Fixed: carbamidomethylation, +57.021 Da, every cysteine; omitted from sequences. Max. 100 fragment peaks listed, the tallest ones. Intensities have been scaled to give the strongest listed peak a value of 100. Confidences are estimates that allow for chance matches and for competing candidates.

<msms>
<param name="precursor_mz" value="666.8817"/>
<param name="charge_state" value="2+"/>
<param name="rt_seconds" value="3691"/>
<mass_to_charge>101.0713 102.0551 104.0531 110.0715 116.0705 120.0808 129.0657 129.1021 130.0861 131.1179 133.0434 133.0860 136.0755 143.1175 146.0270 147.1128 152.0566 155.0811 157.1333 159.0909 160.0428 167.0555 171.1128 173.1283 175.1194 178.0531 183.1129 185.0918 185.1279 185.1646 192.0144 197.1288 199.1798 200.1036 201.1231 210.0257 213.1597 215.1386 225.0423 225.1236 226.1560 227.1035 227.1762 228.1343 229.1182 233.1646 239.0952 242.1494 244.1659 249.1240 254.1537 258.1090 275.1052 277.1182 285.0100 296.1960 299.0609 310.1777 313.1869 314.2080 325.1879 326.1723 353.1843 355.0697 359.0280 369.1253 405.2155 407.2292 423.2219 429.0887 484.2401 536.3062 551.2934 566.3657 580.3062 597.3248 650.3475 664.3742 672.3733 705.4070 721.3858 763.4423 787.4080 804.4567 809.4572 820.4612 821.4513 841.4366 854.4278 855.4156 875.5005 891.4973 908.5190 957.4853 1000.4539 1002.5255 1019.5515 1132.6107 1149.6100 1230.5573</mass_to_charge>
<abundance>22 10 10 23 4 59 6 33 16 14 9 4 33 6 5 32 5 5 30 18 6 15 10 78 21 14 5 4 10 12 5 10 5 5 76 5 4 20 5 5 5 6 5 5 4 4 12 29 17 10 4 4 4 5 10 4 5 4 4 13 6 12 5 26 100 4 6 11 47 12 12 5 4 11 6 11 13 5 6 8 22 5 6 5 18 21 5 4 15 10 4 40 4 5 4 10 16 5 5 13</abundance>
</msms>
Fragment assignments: y1 (147.1128), y2 (310.1777), y3 (423.2219), y4 (536.3062), y5 (650.3475), y6 (721.3858), y7 (820.4612), y8 (891.4973), y9 (1019.5515), b2 (201.1231), b3 (314.2080), y1-H2O (129.1021), y1-NH3 (130.0861), y3-H2O (405.2155), y9-NH3 (1002.5255), b2-H2O (183.1129), b3-H2O (296.1960), a2 (173.1283), internal AVA (242.1494), internal LQA (313.1869), imm(Q) (101.0713), imm(Y) (136.0755)
Peptide call: SLLQAVANLP[+15.9949]YK [moderate]
Observed mass: 1331.749 Da

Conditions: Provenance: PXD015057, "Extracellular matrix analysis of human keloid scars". The sample was prepared from Homo sapiens. Digestion protease: trypsin. The mass spectrometer was Q Exactive.